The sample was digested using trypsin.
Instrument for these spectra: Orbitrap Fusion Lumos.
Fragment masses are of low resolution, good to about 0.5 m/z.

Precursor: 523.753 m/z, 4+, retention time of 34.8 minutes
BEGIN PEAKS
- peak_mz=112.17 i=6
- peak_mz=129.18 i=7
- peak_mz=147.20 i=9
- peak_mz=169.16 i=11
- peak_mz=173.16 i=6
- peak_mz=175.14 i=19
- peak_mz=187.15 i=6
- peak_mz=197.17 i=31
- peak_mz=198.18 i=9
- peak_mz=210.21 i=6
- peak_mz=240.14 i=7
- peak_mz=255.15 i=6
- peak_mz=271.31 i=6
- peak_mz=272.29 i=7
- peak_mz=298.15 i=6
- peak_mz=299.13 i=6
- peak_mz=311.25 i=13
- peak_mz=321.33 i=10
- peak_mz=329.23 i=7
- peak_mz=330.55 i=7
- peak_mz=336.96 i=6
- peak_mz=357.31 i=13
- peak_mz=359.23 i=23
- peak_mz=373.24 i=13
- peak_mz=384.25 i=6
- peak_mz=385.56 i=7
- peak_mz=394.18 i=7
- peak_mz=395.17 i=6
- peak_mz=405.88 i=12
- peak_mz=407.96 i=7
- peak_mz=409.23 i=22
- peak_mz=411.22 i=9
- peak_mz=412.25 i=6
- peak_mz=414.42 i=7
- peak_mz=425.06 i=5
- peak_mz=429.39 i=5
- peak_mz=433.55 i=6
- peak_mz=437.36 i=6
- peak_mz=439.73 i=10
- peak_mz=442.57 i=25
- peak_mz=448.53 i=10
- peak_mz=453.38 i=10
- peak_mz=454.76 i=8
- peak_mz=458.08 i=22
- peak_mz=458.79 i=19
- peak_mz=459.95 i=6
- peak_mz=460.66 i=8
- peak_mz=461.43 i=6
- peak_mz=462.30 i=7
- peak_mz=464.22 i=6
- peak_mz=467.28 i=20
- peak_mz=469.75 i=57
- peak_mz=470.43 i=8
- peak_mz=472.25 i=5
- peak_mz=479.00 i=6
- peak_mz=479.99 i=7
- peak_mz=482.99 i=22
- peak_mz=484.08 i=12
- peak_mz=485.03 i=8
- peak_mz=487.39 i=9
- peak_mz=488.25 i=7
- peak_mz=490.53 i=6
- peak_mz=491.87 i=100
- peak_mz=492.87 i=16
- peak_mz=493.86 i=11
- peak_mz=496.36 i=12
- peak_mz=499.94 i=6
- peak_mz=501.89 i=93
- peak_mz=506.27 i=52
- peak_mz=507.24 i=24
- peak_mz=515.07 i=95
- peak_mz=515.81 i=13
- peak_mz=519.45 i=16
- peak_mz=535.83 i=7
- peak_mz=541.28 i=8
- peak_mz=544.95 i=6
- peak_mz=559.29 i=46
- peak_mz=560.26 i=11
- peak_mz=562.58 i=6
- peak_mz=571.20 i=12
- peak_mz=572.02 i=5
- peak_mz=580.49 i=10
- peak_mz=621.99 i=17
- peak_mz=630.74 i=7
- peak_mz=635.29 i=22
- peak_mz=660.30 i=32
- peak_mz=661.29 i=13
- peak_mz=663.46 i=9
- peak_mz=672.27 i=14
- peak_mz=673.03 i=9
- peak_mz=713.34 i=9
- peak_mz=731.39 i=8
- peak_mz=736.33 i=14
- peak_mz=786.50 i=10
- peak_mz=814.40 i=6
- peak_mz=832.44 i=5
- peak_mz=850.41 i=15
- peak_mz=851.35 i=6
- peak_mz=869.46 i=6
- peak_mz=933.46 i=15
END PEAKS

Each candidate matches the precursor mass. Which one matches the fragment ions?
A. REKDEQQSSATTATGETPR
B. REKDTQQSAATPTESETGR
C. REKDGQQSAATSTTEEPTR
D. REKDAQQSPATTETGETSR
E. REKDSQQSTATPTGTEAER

(A)

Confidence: 99%
What each peak is:
ion	m/z
a1	129.18
y1	175.14
y2-NH3	255.15
y2	272.29
y3	373.24
y9²⁺	467.28
parent-H2O⁴⁺	519.45
y5-H2O	541.28
y5	559.29
y5 13C	560.26
b10²⁺	580.49
b11²⁺	630.74
y6	660.30
y6 13C	661.29
b12-H2O²⁺	672.27
y7-H2O	713.34
y7	731.39
b6	786.50
y8-H2O	814.40
y8	832.44
y9	933.46